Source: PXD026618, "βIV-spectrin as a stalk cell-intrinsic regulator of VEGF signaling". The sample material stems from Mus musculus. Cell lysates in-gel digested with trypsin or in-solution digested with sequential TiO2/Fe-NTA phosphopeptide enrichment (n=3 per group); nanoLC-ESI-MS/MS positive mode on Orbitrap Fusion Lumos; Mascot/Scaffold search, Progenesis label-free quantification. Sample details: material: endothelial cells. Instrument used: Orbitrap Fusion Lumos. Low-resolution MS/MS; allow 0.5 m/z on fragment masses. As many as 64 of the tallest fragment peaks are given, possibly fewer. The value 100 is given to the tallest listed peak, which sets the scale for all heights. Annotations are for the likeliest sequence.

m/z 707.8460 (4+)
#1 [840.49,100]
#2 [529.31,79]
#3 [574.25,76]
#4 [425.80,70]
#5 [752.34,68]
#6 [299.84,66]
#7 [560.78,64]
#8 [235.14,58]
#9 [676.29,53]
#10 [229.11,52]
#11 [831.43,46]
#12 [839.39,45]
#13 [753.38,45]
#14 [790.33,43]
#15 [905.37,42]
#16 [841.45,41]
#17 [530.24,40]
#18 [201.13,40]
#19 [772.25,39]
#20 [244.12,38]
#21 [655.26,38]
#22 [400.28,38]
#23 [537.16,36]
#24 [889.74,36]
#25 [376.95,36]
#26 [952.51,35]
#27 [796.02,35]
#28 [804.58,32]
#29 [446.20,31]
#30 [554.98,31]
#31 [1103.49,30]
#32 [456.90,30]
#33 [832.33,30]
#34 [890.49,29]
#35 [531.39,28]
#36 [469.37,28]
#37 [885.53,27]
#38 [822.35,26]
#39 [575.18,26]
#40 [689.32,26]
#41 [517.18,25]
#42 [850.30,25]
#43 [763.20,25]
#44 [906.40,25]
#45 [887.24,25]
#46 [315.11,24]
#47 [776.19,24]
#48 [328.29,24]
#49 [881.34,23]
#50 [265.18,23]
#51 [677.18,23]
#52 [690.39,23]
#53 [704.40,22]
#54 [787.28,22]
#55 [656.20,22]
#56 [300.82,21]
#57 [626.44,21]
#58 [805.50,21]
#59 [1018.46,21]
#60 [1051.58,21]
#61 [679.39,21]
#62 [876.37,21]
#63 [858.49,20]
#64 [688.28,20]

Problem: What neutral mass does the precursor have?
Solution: 2827.355 Da. Working: subtract the proton mass 1.00728 from the m/z, then multiply by 4.

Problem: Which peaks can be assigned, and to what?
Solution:
m/z 529.31: y5
m/z 265.18: y5^2+
m/z 850.30: y8 +PGS(+79.97)
m/z 425.80: y8^2+
m/z 469.37: y9^2+ +S
m/z 235.14: b2 +HP
m/z 400.28: b8^2+
m/z 456.90: b9^2+ +L
m/z 704.40: b14^2+
m/z 537.16: b16^3+ +SN
m/z 840.49: b17^2+ +A
m/z 560.78: b17^3+
m/z 679.39: y6-17
m/z 752.34: y8-98
m/z 839.39: y9-98
m/z 952.51: y10-98
m/z 1051.58: y11-98
m/z 328.29: y3-17 or y7-98^2+

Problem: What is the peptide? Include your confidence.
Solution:
* HPGAHQGNLASSLHSNAVISPGS(+79.97)PSLGR, probability 98%

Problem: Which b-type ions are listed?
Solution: b2, b8, b9, b14, b16 and b17.

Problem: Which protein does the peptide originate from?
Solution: Tensin-1 (Tns1, E9Q0S6), residues 1429 to 1456.